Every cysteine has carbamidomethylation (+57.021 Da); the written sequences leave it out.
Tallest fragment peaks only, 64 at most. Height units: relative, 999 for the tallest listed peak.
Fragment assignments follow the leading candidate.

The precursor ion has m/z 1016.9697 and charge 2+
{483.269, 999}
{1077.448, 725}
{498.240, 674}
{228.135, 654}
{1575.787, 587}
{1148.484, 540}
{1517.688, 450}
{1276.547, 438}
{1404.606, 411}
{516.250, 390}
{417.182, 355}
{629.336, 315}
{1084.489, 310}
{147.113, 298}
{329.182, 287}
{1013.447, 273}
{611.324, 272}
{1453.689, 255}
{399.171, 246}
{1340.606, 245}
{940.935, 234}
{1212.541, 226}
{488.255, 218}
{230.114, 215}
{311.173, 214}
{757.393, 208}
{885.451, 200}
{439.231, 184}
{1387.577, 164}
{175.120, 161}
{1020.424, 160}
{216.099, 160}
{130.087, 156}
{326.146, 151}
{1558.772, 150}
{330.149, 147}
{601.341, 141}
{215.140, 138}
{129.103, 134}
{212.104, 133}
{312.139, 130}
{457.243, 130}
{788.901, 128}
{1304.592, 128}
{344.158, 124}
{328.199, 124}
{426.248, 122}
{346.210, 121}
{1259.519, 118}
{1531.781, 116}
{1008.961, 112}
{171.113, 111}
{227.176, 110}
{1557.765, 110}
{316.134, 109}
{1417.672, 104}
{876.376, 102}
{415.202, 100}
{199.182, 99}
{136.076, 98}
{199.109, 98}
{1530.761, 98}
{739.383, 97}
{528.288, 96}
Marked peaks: 175.120 [y1 +R]; 426.248 [y4 +PGP]; 483.269 [y5 +G]; 876.376 [y8 +MM(+15.99)D]; 1020.424 [y10 +GS]; 1077.448 [y11 +G]; 1148.484 [y12 +A]; 1276.547 [y13 +Q]; 1404.606 [y14 +Q]; 1517.688 [y15 +L]; 199.109 [b2 +TP]; 330.149 [b3 +M]; 417.182 [b4 +S]; 516.250 [b5 +V]; 629.336 [b6 +L]; 757.393 [b7 +Q]; 885.451 [b8 +Q]; 1013.447 [y11-CH4SO]; 1084.489 [y12-CH4SO]; 1212.541 [y13-CH4SO]; 1259.519 [y13-NH3]; 1340.606 [y14-CH4SO]; 1387.577 [y14-NH3]; 1453.689 [y15-CH4SO]; 312.139 [b3-H2O]; 399.171 [b4-H2O]; 498.240 [b5-H2O]; 611.324 [b6-H2O]; 739.383 [b7-H2O]; 171.113 [a2]; 488.255 [a5]; 601.341 [a6]; 212.104 [int GPG]; 316.134 [int PMS]; 415.202 [int PMSV]; 528.288 [int PMSVL]
Likeliest peptide: TPMSVLQQAGGSMM(+15.99)DGPGPR
Estimated confidence: 50%
Not ruled out: TPMSVLQQAGGSM(+15.99)MDGPGPR, probability 50%
Taxon: Homo sapiens

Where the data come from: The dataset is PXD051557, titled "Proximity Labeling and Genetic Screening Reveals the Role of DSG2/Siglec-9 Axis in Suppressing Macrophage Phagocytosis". Origin (species): Homo sapiens. Digestion was done with trypsin. The instrument was Q Exactive, and the fragmentation method was HCD.